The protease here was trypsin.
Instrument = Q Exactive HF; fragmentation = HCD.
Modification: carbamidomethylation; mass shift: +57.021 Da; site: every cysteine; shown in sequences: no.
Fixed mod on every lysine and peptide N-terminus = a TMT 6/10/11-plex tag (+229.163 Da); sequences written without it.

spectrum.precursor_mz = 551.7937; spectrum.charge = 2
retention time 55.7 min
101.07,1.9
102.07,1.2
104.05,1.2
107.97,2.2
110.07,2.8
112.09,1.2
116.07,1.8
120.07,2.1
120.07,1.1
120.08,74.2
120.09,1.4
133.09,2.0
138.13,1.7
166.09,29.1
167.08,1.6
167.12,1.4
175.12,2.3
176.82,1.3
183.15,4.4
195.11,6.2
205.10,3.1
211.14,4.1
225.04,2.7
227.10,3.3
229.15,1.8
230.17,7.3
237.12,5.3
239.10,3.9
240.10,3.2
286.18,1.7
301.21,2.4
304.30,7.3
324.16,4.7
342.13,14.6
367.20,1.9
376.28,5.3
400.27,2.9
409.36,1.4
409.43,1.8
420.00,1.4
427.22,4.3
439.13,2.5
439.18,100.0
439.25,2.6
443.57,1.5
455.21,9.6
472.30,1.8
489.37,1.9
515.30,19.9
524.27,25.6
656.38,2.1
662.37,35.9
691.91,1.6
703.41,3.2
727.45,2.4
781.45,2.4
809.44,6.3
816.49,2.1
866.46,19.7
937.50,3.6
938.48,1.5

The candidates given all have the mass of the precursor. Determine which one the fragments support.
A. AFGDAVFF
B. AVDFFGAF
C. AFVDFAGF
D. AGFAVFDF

B: AVDFFGAF. How many b and y ions match? 3 for A, 9 for B, 5 for C and 3 for D.

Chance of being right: 99%
Fragment ions: y1 +F 166.09, y2 +A 237.12, b1 +A 301.21, b2 +V 400.27, b3 +D 515.30, b4 +F 662.37, b5 +F 809.44, b6 +G 866.46, b7 +A 937.50, a5 781.45, int FG 205.10, Imm-F 120.08, whole tag 230.17